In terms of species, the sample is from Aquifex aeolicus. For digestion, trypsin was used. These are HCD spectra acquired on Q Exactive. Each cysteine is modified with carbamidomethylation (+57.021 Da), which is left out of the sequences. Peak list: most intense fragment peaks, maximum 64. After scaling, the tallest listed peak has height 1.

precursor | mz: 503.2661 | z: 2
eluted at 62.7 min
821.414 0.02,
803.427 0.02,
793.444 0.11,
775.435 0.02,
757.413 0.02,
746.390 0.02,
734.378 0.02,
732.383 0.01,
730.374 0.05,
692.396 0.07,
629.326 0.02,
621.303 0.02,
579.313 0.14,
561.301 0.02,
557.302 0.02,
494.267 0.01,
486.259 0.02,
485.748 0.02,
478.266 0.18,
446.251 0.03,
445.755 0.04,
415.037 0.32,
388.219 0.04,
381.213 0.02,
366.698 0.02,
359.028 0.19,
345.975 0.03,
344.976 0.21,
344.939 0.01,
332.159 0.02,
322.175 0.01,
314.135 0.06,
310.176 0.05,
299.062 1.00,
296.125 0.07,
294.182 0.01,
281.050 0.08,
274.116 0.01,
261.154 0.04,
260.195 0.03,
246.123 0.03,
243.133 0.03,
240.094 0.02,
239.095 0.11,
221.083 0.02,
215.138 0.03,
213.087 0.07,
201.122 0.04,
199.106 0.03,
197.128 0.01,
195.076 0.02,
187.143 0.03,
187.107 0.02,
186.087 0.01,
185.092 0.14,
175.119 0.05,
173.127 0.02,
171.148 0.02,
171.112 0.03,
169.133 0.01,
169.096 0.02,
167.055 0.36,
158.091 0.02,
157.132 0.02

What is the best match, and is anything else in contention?
DPTLTPAYK, probability 0.99

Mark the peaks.
a_2+ 185.092, b_2-H2O+ 195.076, b_2+ 213.087, b_3-H2O+ 296.125, y_2+ 310.176, b_3+ 314.135, PAY internal 332.159, y_3+ 381.213, y_7-H2O++ 388.219, y_8++ 445.755, y_4+ 478.266, y_5-H2O+ 561.301, y_5+ 579.313, y_6+ 692.396, y_7-H2O+ 775.435, y_7+ 793.444

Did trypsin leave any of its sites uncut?
Missed cleavages: none.

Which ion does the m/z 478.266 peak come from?
m/z 478.266 = y_4+; the last 4 residues (PAYK), charge 1+.